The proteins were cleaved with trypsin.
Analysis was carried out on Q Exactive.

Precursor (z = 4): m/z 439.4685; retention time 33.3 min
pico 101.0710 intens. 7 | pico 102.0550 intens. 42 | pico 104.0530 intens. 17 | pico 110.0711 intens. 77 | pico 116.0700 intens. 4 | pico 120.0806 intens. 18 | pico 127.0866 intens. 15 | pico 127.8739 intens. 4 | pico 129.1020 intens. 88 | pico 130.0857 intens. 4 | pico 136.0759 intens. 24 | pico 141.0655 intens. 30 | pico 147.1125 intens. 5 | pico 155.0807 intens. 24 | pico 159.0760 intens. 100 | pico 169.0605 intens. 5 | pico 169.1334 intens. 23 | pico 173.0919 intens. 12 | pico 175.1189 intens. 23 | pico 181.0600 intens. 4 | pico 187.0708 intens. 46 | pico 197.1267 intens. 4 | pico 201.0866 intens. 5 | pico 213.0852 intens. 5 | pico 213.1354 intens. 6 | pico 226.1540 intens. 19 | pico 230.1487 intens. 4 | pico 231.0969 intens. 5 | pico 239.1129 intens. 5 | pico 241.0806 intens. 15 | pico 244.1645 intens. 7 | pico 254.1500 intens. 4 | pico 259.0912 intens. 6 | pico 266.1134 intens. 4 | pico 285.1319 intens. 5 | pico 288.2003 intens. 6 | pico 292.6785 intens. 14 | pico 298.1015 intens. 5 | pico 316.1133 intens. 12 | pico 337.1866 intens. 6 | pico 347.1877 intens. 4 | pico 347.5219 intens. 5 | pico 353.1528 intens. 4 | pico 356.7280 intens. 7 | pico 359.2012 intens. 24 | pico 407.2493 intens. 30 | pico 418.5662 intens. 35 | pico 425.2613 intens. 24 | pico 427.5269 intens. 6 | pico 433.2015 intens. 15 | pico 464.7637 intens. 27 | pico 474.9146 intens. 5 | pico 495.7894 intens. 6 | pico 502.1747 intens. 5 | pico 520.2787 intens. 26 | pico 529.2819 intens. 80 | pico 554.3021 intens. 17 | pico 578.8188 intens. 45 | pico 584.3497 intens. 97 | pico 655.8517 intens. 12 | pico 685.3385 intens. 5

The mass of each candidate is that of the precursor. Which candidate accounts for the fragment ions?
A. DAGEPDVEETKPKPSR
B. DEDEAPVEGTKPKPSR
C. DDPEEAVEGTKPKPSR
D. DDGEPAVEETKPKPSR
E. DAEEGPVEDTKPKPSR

Answer E: DAEEGPVEDTKPKPSR. Totals of matched b and y ions: 7 for A, 6 for B, 6 for C, 6 for D and 14 for E.

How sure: near certain
Fragment matches:
imm. E: 102.0550
internal GP-CO: 127.0866
internal GP: 155.0807
a(2): 159.0760
b(2)-H2O: 169.0605
internal PV-CO: 169.1334
internal AE-CO: 173.0919
y(1): 175.1189
b(2): 187.0708
internal PV: 197.1267
internal AE: 201.0866
internal KP: 226.1540
internal TK: 230.1487
internal EE-CO: 231.0969
internal EE-H2O: 241.0806
internal GPV: 254.1500
internal EE: 259.0912
y(5)++: 292.6785
b(3)-H2O: 298.1015
b(3): 316.1133
y(6)++: 356.7280
y(3): 359.2012
y(7)++: 407.2493
y(11)+++: 418.5662
y(8)++: 464.7637
b(5): 502.1747
y(9)-H2O++: 520.2787
y(9)++: 529.2819
y(10)++: 578.8188
y(5): 584.3497
y(12)++: 655.8517
Likely interfering peptide: HTNYNMEHIR (3+), giving b(2) 239.1129, y(2) 288.2003, b(3) 353.1528, y(3) 425.2613, y(4) 554.3021, y(5) 685.3385